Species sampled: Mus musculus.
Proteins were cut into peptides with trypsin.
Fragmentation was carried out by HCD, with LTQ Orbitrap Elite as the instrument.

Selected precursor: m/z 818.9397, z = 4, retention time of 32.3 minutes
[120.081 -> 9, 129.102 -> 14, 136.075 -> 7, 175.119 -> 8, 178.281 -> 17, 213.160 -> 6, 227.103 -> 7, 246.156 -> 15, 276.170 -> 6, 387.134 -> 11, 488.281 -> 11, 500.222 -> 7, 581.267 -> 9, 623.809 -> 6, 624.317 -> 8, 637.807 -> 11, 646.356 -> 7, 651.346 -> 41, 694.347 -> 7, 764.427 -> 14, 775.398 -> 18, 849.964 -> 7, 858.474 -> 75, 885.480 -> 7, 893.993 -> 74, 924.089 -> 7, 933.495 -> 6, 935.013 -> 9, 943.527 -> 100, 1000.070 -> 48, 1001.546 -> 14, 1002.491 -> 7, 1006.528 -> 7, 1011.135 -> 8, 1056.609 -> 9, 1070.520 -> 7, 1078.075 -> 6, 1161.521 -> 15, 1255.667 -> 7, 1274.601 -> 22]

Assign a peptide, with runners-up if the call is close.
FKELQEPEC(cam)IIVAPTRELINQIYLEAR [98%]

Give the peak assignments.
120.081 [imm. F] | 136.075 [imm. Y] | 175.119 [y1] | 213.160 [internal IV] | 227.103 [internal EP] | 246.156 [y2] | 276.170 [b2] | 387.134 [internal PEC(cam)] | 488.281 [y4] | 581.267 [b9^2] | 637.807 [b10^2] | 646.356 [b5] | 651.346 [y5] | 694.347 [b11^2] | 764.427 [y6] | 775.398 [b6] | 849.964 [y14-17^2] | 858.474 [y14^2] | 885.480 [y15-17^2] | 893.993 [y15^2] | 935.013 [y16-17^2] | 943.527 [y16^2] | 1000.070 [y17^2] | 1006.528 [y8] | 1056.609 [y18^2] | 1161.521 [b9] | 1274.601 [b10]